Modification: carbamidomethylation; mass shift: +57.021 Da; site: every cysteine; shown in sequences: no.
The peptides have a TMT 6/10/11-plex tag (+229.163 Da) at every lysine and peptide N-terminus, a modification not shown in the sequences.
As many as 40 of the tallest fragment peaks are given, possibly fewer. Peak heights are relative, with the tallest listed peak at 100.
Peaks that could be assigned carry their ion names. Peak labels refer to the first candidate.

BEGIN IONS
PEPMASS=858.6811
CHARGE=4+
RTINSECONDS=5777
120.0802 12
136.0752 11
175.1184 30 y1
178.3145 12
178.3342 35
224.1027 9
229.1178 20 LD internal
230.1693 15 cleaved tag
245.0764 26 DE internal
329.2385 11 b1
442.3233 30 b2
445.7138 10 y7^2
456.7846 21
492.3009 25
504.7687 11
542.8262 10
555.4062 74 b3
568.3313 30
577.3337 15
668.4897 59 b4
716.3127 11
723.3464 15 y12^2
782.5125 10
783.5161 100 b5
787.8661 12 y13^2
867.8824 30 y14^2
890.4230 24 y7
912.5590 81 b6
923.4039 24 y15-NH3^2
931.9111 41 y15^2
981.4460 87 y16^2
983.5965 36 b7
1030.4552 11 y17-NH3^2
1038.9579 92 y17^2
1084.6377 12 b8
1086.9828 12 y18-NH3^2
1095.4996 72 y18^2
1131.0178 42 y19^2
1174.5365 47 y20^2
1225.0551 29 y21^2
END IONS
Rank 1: VLILDEATSALDVQCEQALQDWNSRGDR
Reliability: secure
Molecular formula: C142[13C]4H236N41[15N]O51S; Precursor error: -1.1 ppm; Backbone bonds with an ion: 18 of 27; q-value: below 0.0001; From protein: Antigen peptide transporter 2 (TAP2, Q03519); Taxon: Homo sapiens

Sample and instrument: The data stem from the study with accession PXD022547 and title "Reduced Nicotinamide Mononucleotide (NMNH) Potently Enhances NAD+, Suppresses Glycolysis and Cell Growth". Sample source (organism): Homo sapiens. Sample conditions: material: cultured cells. Digest: trypsin. The instrument was Orbitrap Fusion Lumos, and the fragmentation method was HCD.